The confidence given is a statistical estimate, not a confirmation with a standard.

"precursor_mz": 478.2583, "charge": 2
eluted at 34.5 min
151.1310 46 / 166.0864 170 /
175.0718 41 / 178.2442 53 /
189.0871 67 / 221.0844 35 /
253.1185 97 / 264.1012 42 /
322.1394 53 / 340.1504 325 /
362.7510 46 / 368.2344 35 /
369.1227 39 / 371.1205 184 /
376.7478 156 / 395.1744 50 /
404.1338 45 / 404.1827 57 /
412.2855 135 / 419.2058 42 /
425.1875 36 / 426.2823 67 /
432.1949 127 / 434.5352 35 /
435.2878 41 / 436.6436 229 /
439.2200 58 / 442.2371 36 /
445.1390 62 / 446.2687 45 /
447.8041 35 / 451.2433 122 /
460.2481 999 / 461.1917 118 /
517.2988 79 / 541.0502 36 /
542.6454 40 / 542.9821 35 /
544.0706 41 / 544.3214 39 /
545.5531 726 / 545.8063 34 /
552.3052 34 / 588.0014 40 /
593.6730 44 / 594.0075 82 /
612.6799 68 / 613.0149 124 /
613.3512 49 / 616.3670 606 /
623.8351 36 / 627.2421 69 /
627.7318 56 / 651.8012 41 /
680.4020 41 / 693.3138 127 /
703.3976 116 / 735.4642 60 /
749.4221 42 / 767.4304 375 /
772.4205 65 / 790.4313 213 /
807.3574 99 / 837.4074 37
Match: STSKIVSSF, probability 0.99
Modifications: none; Calculated mass: 954.5022 Da; Mass error: -0.2 ppm; Bonds covered: 7 of 8; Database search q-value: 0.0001; Source protein: WD repeat-containing protein 37 (WDR37, Q9Y2I8); Protein's organism: Homo sapiens; Order not fixed by the main ion series: S1-T2
Ions assigned:
b6	616.37
y7	767.43
y3	340.15
b8	790.43
y1	166.09
b7	703.40
y2	253.12
b5	517.30
b2	189.09
b8-H2O	772.42
y4	439.22
y3-H2O	322.14
y7-H2O	749.42
y6	680.40
y5	552.31

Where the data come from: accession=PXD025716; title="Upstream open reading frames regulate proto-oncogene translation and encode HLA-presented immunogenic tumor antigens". Source organism: Homo sapiens. The sample: material: CD34-enriched hematopoietic progenitor cells from mobilized blood; clinical group: benign (no hematological malignancy); extract: HLA class I peptides (W6/32 immunoaffinity); method: nano-LC-MS/MS, Orbitrap Fusion Lumos, CID, positive. Keep in mind that nobody digested this sample with a protease before measuring it. Fragmentation type: CID.